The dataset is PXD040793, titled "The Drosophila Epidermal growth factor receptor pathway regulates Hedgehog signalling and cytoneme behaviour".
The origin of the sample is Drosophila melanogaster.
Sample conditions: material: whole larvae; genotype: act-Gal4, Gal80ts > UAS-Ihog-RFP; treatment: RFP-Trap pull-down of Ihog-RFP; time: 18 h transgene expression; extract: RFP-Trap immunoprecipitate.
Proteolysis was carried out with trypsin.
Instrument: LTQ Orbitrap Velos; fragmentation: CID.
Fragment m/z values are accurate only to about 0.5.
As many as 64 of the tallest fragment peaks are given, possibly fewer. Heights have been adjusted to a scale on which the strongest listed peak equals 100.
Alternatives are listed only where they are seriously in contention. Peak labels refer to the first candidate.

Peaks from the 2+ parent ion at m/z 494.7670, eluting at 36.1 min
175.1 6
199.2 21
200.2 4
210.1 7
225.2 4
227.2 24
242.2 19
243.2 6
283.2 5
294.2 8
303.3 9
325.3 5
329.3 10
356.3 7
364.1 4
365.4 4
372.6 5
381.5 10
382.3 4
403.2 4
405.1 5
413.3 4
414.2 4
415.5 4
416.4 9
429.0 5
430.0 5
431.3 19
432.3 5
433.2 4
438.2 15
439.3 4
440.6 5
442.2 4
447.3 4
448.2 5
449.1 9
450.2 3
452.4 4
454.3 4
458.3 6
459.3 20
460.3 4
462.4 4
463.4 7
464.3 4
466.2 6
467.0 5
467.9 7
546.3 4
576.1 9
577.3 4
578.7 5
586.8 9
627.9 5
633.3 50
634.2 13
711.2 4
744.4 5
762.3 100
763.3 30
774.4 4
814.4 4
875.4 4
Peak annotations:
  175.1 y(1) +R
  303.3 y(2) +Q
  416.4 y(3) +I
  633.3 y(5) +GC[Carbamidomethyl]
  762.3 y(6) +E
  875.4 y(7) +L
  438.2 y(7)++
  227.2 b(2) +LL
  356.3 b(3) +E
  413.3 b(4) +G
  814.4 b(7) +C[Carbamidomethyl]IQ
  744.4 y(6)-H2O
  199.2 a(2)
  634.2 y(5) M+1
  763.3 y(6) M+1
Best match: LLEGC[Carbamidomethyl]IQR - 0.99
Chemical formula: C41H73N13O13S; Share of listed intensity explained: 50%; Bond coverage: 7 of 7; Taxon: Drosophila melanogaster